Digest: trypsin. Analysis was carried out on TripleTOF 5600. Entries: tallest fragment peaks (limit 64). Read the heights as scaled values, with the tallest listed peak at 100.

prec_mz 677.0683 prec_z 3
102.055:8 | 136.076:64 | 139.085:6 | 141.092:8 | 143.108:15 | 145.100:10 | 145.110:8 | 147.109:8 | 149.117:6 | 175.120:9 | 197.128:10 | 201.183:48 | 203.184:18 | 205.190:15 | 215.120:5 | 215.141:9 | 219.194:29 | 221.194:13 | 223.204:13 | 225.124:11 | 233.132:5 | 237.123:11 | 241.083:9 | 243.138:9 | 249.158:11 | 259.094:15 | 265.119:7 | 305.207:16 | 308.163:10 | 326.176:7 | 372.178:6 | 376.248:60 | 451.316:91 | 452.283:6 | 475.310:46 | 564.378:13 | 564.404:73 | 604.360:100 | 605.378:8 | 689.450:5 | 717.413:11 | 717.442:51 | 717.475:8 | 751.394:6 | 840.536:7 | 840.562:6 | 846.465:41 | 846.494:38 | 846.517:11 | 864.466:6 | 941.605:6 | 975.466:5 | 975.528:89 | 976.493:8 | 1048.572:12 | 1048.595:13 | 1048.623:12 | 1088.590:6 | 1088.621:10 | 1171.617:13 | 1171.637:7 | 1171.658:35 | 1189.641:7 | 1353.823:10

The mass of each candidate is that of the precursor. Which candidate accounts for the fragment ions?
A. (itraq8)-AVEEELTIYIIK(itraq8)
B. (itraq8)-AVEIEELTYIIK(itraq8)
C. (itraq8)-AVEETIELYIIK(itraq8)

B fits best. Ion types: b and y; matched: 8 for A, 12 for B and 7 for C.

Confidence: firm
Ion assignments: 604.360 is b3, 451.316 is y1, 975.528 is b6, 564.404 is y2, 136.076 is imm(Y), 376.248 is b1, 717.442 is b4, 475.310 is b2, 846.494 is b5, 1171.658 is b8-H2O, 259.094 is internal EE, 237.123 is internal TY-CO, 1088.621 is b7, 197.128 is internal LT-H2O, 241.083 is internal EE-H2O, 215.141 is internal LT, 102.055 is imm(E), 265.119 is internal TY, 1189.641 is b8, 840.562 is y4, 941.605 is y5, 372.178 is internal EIE, 689.450 is a4